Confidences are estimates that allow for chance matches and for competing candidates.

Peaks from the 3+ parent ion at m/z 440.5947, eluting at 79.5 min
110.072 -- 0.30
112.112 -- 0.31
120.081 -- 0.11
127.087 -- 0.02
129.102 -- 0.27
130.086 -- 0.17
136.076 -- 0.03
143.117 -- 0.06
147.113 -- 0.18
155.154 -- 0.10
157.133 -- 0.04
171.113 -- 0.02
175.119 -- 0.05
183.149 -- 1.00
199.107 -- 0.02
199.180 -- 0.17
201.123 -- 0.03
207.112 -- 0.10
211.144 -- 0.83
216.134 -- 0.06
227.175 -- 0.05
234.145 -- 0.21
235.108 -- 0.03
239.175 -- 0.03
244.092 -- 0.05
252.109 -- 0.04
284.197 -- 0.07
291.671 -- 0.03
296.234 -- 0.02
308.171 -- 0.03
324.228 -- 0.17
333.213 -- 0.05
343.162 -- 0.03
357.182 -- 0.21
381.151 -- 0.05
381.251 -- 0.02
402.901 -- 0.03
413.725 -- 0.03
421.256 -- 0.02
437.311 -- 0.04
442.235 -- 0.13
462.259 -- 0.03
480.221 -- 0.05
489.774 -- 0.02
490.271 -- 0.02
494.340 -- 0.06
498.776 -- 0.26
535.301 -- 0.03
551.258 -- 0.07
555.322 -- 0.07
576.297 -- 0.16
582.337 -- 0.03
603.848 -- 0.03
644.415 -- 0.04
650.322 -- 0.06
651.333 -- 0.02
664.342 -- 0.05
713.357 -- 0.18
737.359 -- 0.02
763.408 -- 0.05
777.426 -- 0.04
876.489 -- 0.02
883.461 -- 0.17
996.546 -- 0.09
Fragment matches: 147.113 (y1), 234.145 (y2), 333.213 (y3), 462.259 (y4), 576.297 (y5), 713.357 (y6), 357.182 (y6 2+), 413.725 (y7 2+), 883.461 (y8), 442.235 (y8 2+), 996.546 (y9), 498.776 (y9 2+), 555.322 (y10 2+), 211.144 (b2), 324.228 (b3), 437.311 (b4), 129.102 (y1-H2O), 130.086 (y1-NH3), 216.134 (y2-H2O), 489.774 (y9-H2O 2+), 535.301 (b10-NH3 2+), 112.112 (a1), 183.149 (a2), 296.234 (a3), 143.117 (int. LG-CO), 171.113 (int. LG), 199.180 (int. IL-CO), 227.175 (int. IL), 244.092 (int. NE), 252.109 (int. HN), 284.197 (int. ILG), 308.171 (int. GIH), 343.162 (int. NEV), 381.151 (int. HNE), 421.256 (int. LGIH), 480.221 (int. HNEV), 110.072 (Imm-H)
Ranking: {"[+26.0157]-LAILGIHNEVSK": "likely, 80%", "something else": "unlikely, 20%"}
Precursor neutral mass: 1318.762 Da

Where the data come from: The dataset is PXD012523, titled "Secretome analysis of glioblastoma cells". Organism of origin: Homo sapiens. Conditions of this sample: strain: LN308 glioblastoma cell line; material: conditioned medium (secretome); medium: serum-free DMEM; extract: ethanol-precipitated proteins, tryptic digest. Enzyme used for proteolysis: trypsin. How were the spectra acquired? On Q Exactive, using HCD.